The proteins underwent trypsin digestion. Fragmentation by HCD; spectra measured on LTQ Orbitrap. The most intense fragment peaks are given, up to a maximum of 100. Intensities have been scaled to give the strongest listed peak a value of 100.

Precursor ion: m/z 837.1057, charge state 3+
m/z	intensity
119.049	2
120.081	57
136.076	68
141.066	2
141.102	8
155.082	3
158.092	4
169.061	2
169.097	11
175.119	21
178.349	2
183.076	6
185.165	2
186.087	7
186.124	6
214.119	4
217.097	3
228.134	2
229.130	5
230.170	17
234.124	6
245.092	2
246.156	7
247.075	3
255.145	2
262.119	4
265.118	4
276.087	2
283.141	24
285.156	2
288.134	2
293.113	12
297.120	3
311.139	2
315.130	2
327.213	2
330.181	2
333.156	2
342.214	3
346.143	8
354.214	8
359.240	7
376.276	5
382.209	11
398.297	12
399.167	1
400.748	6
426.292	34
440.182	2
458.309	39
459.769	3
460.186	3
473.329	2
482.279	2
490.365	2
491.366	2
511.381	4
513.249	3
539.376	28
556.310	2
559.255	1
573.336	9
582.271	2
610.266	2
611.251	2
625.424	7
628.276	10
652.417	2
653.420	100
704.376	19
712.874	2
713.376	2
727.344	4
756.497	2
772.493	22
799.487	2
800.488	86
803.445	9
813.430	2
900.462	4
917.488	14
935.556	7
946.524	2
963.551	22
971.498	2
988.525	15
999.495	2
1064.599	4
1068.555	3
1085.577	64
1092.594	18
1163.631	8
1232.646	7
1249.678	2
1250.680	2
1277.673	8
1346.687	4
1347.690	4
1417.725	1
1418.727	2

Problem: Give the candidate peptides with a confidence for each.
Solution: [+229.1629]-PVLNFYEANFPANVMDVIAR
Assignment confidence: very high, 99%
Lower-ranked matches: none

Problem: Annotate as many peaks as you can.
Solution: 120.081 [imm(F)] | 136.076 [imm(Y)] | 141.102 [int. PA-CO] | 158.092 [y1-NH3] | 169.097 [int. PA] | 175.119 [y1] | 186.087 [int. AN] | 186.124 [int. NV-CO] | 214.119 [int. NV] | 228.134 [int. LN] | 229.130 [y2-NH3] | 230.170 [tag ion] | 234.124 [int. NF-CO] | 246.156 [y2] | 247.075 [int. MD] | 262.119 [int. NF] | 265.118 [int. YE-CO] | 283.141 [int. PAN] | 285.156 [int. ANV] | 293.113 [int. YE] | 297.120 [int. EAN-H2O] | 311.139 [int. FY] | 315.130 [int. EAN] | 333.156 [int. ANF] | 342.214 [y3-NH3] | 346.143 [int. VMD] | 359.240 [y3] | 382.209 [int. PANV] | 398.297 [a2] | 426.292 [b2] | 440.182 [int. FYE] | 458.309 [y4] | 460.186 [int. NVMD] | 511.381 [a3] | 513.249 [int. PANVM] | 539.376 [b3] | 556.310 [y5-NH3] | 573.336 [y5] | 625.424 [a4] | 628.276 [int. PANVMD] | 653.420 [b4] | 704.376 [y6] | 772.493 [a5] | 800.488 [b5] | 803.445 [y7] | 900.462 [y8-NH3] | 917.488 [y8] | 935.556 [a6] | 946.524 [b6-NH3] | 963.551 [b6] | 971.498 [y9-NH3] | 988.525 [y9] | 1064.599 [a7] | 1068.555 [y10-NH3] | 1085.577 [y10] | 1092.594 [b7] | 1163.631 [b8] | 1232.646 [y11] | 1249.678 [a9] | 1250.680 [a9 iso1] | 1277.673 [b9] | 1346.687 [y12] | 1347.690 [y12 iso1] | 1417.725 [y13] | 1418.727 [y13 iso1]

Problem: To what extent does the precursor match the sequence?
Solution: The calculated value is m/z 837.1085, and the resulting error is -3.4 ppm.

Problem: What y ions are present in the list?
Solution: y1, y2, y3, y4, y5, y6, y7, y8, y9, y10, y11, y12 and y13.

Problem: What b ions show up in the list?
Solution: b2, b3, b4, b5, b6, b7, b8 and b9.